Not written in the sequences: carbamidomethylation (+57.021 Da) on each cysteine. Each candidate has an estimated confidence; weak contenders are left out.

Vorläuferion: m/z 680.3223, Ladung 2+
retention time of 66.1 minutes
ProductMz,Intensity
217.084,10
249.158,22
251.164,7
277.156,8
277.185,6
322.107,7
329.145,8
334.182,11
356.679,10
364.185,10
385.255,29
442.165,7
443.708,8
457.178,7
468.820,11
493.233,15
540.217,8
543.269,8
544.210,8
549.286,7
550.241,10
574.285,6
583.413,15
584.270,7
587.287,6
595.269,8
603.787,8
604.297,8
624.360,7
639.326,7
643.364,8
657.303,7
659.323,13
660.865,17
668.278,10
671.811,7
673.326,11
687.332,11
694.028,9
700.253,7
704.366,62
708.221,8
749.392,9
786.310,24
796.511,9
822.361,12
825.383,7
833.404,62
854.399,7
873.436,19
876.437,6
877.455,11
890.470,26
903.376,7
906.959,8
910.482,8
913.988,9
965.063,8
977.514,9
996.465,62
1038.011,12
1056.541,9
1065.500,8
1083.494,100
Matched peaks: 385.26: y3 | 704.37: y6 | 833.40: y7 | 996.47: y8 | 1083.49: y9 | 277.16: b2 | 364.19: b3 | 687.33: y6-NH3 | 1065.50: y9-H2O | 249.16: a2 | 671.81: p-NH3^2+ | 493.23: internal ISYE
Candidates:
  YISYEGMMPIR (prob. 99%)
Mods: none
Theoretical neutral mass: 1358.6363 Da
Mass error: -4.6 ppm
Bond coverage: 5 of 10
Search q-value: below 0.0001
Order not shown by the fragments: Y1-I2, G6-M8, P9-R11

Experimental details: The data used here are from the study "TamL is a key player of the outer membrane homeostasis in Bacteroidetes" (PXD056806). Taxon: Flavobacterium johnsoniae. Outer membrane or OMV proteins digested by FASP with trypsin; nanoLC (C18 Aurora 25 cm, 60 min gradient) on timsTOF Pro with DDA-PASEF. Conditions of this sample: medium: CYE medium. Peptides were produced with trypsin as the protease. Spectra were acquired on timsTOF Pro.